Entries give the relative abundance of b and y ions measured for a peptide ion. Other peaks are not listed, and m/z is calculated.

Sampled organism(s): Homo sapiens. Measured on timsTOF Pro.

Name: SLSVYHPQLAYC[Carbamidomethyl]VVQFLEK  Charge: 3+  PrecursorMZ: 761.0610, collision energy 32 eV
m/z = 536.308 relInt = 55 assignment = y4
m/z = 548.793 relInt = 37 assignment = b10^2+
m/z = 664.366 relInt = 69 assignment = y5
m/z = 710.340 relInt = 56 assignment = b12^2+
m/z = 749.392 relInt = 100 assignment = y12^2+
m/z = 763.435 relInt = 41 assignment = y6
m/z = 862.503 relInt = 89 assignment = y7
m/z = 866.448 relInt = 69 assignment = y14^2+
m/z = 946.972 relInt = 88 assignment = b16^2+
m/z = 997.514 relInt = 92 assignment = y16^2+
m/z = 1022.534 relInt = 25 assignment = y8
m/z = 1041.030 relInt = 76 assignment = y17^2+
m/z = 1096.579 relInt = 41 assignment = b10
m/z = 1097.572 relInt = 40 assignment = y18^2+
m/z = 1185.597 relInt = 60 assignment = y9
m/z = 1259.642 relInt = 68 assignment = b11

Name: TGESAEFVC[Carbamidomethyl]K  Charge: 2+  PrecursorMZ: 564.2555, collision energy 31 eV
m/z = 288.119 relInt = 25 assignment = b3
m/z = 307.143 relInt = 36 assignment = y2
m/z = 406.212 relInt = 35 assignment = y3
m/z = 446.188 relInt = 46 assignment = b5
m/z = 553.280 relInt = 100 assignment = y4
m/z = 575.231 relInt = 29 assignment = b6
m/z = 682.323 relInt = 40 assignment = y5
m/z = 753.360 relInt = 40 assignment = y6
m/z = 840.392 relInt = 43 assignment = y7
m/z = 969.435 relInt = 38 assignment = y8
m/z = 1026.456 relInt = 35 assignment = y9

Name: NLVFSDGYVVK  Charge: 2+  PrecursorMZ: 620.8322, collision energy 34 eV
m/z = 228.134 relInt = 100 assignment = b2
m/z = 327.203 relInt = 80 assignment = b3
m/z = 345.250 relInt = 79 assignment = y3
m/z = 565.334 relInt = 57 assignment = y5
m/z = 767.393 relInt = 53 assignment = y7
m/z = 914.462 relInt = 54 assignment = y8
m/z = 1013.530 relInt = 82 assignment = y9

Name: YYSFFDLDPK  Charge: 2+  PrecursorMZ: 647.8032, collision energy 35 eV
m/z = 244.166 relInt = 83 assignment = y2
m/z = 359.193 relInt = 83 assignment = y3
m/z = 472.277 relInt = 72 assignment = y4
m/z = 587.304 relInt = 100 assignment = y5
m/z = 708.303 relInt = 56 assignment = b5
m/z = 734.372 relInt = 54 assignment = y6
m/z = 823.330 relInt = 20 assignment = b6
m/z = 881.440 relInt = 66 assignment = y7
m/z = 968.472 relInt = 71 assignment = y8
m/z = 1131.536 relInt = 40 assignment = y9

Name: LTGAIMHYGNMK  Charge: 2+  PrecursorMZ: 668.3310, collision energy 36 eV
m/z = 272.160 relInt = 69 assignment = b3
m/z = 343.198 relInt = 62 assignment = b4
m/z = 392.196 relInt = 75 assignment = y3
m/z = 449.218 relInt = 72 assignment = y4
m/z = 612.281 relInt = 89 assignment = y5
m/z = 724.381 relInt = 89 assignment = b7
m/z = 749.340 relInt = 62 assignment = y6
m/z = 880.380 relInt = 100 assignment = y7
m/z = 887.444 relInt = 43 assignment = b8
m/z = 993.464 relInt = 98 assignment = y8
m/z = 1121.523 relInt = 54 assignment = y10
m/z = 1222.571 relInt = 66 assignment = y11

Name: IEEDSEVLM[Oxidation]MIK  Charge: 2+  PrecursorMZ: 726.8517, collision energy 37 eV
m/z = 391.237 relInt = 41 assignment = y3
m/z = 487.203 relInt = 47 assignment = b4
m/z = 651.357 relInt = 53 assignment = y5
m/z = 703.278 relInt = 32 assignment = b6
m/z = 750.425 relInt = 54 assignment = y6
m/z = 966.500 relInt = 100 assignment = y8
m/z = 1081.527 relInt = 48 assignment = y9
m/z = 1210.569 relInt = 56 assignment = y10
m/z = 1339.612 relInt = 32 assignment = y11